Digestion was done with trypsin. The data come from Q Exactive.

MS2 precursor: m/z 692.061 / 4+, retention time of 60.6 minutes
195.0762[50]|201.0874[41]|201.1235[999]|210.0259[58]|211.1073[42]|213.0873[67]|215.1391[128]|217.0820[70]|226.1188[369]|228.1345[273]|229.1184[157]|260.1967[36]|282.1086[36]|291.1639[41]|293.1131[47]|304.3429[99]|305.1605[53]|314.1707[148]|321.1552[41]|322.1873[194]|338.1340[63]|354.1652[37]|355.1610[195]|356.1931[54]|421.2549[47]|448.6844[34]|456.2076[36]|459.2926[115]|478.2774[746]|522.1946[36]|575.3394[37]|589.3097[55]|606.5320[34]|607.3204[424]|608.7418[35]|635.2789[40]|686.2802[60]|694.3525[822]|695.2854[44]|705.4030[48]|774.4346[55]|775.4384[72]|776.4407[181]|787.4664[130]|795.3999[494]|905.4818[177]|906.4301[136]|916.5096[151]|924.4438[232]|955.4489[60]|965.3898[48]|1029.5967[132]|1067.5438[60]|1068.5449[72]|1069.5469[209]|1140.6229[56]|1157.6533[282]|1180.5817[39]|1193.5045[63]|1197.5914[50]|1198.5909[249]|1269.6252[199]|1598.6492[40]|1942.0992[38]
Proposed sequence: DLPDGHDGWQAHDATPQETSEGVFR
Chance of being right: 0.90
Next best: none
Modified residues: none
Molecular formula: C118H169N35O43
Measured neutral mass: 2764.215 Da
Termini: one end was not made by the enzyme
Fragment assignments:
201.1235: a2
211.1073: b2-H2O
213.0873: int. PD
217.0820: int. SE
226.1188: int. PQ
229.1184: b2
305.1605: y2-NH3
322.1873: y2
355.1610: int. PQE
421.2549: y3
456.2076: int. TPQE
478.2774: y4
522.1946: int. PDGHD
589.3097: y5-H2O
607.3204: y5
635.2789: b6
694.3525: y6
795.3999: y7
906.4301: y8-H2O
924.4438: y8
1598.6492: b15-H2O